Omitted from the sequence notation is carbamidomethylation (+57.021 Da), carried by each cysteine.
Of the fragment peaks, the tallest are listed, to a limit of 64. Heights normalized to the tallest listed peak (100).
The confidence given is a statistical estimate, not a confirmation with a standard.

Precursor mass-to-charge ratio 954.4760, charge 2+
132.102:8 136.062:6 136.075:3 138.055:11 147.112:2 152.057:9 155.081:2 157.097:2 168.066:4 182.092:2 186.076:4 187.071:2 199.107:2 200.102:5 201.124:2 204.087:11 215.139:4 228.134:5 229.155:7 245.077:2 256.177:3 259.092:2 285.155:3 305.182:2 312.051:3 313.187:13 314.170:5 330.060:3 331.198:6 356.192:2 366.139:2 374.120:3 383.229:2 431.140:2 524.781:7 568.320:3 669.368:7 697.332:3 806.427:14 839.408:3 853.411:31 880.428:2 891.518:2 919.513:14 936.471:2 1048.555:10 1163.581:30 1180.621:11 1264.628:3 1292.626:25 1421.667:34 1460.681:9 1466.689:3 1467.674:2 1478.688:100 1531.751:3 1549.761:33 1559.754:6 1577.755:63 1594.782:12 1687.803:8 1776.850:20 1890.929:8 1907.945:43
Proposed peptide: RVGPSATHLEDEEGVQAL
How sure: confident, 99%
Modifications: none; Chemical formula: C80H130N24O30; Mass error: -0.5 ppm; Share of listed intensity explained: 81%; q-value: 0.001; Source protein: Protein disulfide-isomerase A2 (Pdia2, D3Z6P0); Residues: 153-170
Matched peaks: [(132.102, "y1"), (155.081, "int(GP)"), (157.097, "int(VG)"), (187.071, "int(EG)"), (200.102, "int(QA)"), (228.134, "int(VQ)"), (245.077, "int(ED)"), (256.177, "b2"), (259.092, "int(EE)"), (285.155, "int(GVQ)"), (313.187, "y3-H2O"), (314.170, "y3-NH3"), (331.198, "y3"), (356.192, "int(GVQA)"), (374.120, "int(EDE)"), (431.140, "int(DEEG)"), (524.781, "b10 2+"), (568.320, "b6"), (669.368, "b7"), (697.332, "y13-H2O 2+"), (806.427, "b8"), (853.411, "b16 2+"), (891.518, "a9"), (919.513, "b9"), (1048.555, "b10"), (1163.581, "b11"), (1264.628, "a12"), (1292.626, "b12"), (1421.667, "b13"), (1460.681, "b14-H2O"), (1478.688, "b14"), (1549.761, "a15"), (1559.754, "b15-H2O"), (1577.755, "b15"), (1687.803, "b16-H2O"), (1776.850, "b17"), (1907.945, "precursor")]

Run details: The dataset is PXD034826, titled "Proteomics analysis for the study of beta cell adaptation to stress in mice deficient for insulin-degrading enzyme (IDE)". Sample source (organism): Mus musculus. Recorded for this sample: strain: NOD; material: pancreatic islets. Digest: trypsin. Instrument | timsTOF. The software merged each recognised isotope cluster into one peak at charge 1.